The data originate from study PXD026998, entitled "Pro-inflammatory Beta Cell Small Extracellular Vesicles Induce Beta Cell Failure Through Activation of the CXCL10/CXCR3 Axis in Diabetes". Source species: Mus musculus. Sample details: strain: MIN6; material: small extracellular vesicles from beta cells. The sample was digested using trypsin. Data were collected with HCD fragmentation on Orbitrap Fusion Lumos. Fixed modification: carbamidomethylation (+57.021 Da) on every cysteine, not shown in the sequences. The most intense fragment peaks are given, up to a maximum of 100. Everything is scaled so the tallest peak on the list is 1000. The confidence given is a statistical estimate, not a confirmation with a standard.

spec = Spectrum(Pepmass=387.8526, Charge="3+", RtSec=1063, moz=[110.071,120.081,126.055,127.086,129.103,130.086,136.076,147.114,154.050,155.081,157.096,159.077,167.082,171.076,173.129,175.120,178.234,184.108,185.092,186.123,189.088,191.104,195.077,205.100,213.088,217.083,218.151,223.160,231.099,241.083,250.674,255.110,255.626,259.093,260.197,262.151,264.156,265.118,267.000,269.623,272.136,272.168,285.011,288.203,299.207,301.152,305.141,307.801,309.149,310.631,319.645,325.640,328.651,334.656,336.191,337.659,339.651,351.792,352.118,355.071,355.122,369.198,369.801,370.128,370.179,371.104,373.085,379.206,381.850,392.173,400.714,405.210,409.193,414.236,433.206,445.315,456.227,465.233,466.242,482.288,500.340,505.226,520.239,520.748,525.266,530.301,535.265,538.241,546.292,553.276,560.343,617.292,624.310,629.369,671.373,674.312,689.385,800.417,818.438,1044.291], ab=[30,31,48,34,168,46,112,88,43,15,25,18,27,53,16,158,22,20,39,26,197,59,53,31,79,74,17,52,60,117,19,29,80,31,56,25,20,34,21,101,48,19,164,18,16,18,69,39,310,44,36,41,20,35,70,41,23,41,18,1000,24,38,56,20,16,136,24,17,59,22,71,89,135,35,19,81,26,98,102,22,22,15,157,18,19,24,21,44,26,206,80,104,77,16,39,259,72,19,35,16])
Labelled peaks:
175.12	y1 +R
262.15	y2 +S
466.24	y4 +GF
553.28	y5 +S
624.31	y6 +A
272.14	b2 +DR
409.19	b3 +H
205.10	b3++
538.24	b4 +E
269.62	b4++
305.14	b5++ +A
535.27	y5-H2O
255.11	b2-NH3
392.17	b3-NH3
339.65	b6-H2O++
381.85	precursor-H2O+++
110.07	H immonium
120.08	F immonium
Candidate sequences:
1. DRHEASGFSR [0.99]
Molecular formula: C47H72N18O17; Monoisotopic mass: 1160.5323 Da; Explained intensity: 18%; Bonds covered: 7 of 9; From protein: Splicing factor 45 (Rbm17, Q8JZX4); Residues: 140-149; Protein's organism: Mus musculus; Measured neutral mass: 1160.536 Da; Order taken from the database: D1-R2, G7-F8
Another precursor seems to contribute: VGPDTER [z=2] - b2 157.10, y3 405.21, y4 520.24, y5 617.29, y6 674.31